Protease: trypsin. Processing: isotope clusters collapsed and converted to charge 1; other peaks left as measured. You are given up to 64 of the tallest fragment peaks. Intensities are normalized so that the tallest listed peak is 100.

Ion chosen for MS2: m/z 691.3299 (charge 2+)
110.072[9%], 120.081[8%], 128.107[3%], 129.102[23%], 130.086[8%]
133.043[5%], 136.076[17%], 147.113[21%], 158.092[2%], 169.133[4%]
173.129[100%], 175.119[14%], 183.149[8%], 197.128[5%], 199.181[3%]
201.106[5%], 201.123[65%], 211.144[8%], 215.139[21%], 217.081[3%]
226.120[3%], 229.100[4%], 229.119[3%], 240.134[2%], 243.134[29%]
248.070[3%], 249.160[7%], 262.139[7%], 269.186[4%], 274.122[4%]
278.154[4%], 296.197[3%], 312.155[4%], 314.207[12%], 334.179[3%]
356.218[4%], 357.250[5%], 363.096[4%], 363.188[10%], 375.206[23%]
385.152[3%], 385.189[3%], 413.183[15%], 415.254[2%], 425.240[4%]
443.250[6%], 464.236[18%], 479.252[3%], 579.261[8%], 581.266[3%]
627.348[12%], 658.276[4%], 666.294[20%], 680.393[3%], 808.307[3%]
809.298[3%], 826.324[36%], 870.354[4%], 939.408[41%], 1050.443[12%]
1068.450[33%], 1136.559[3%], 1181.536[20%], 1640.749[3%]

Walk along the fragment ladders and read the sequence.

For precursor m/z 691.3299 and charge 2+: neutral mass 1380.645 Da.

y ions in order from the C-terminus, measured from water plus a proton (19.018):
y1 147.113: +128.095 = K
y2 262.139: +115.026 = D
y3 363.188: +101.049 = T
y4 464.236: +101.048 = T
y5 579.261: +115.025 = D
y6 666.294: +87.033 = S
y7 826.324: +160.030 = C(+57.02)
y8 939.408: +113.084 = L/I
y9 1068.450: +129.042 = E
y10 1181.536: +113.086 = L/I
MH+ exceeds the last y ion by 200.12, corresponding to a gap that may be L/I + S, or T + V (this step gives no order)

b fragments, read from the N-terminus, starting with one proton (1.007):
b2 201.123: +200.116 = a gap that may be L/I + S, or T + V (this step gives no order)
b3 314.207: +113.084 = L/I
b4 443.250: +129.043 = E

The steps fix [200.116]LELC[Carbamidomethyl]SDTTDK, where a mass stands for residues that they leave open. L stands for leucine or isoleucine, which have the same mass.

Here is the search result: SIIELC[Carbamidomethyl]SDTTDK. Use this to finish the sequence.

200.116: SI, 200.116 by calculation
Its calculated mass is 1380.644 Da, and the precursor gives 1380.645.

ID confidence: secure, 99%
Identified fragments: 129.102 (y1-H2O), 130.086 (y1-NH3), 133.043 (immonium C(cam)), 147.113 (y1), 173.129 (a2), 201.123 (b2), 215.139 (IE-CO internal), 217.081 (DT internal), 243.134 (IE internal), 248.070 (C[Carbamidomethyl]S internal), 262.139 (y2), 274.122 (LC[Carbamidomethyl] internal), 296.197 (b3-H2O), 314.207 (b3), 356.218 (IIE internal), 363.096 (C[Carbamidomethyl]SD internal), 363.188 (y3), 415.254 (a4), 425.240 (b4-H2O), 443.250 (b4), 464.236 (y4), 579.261 (y5), 666.294 (y6), 808.307 (y7-H2O), 809.298 (y7-NH3), 826.324 (y7), 939.408 (y8), 1050.443 (y9-H2O), 1068.450 (y9), 1181.536 (y10)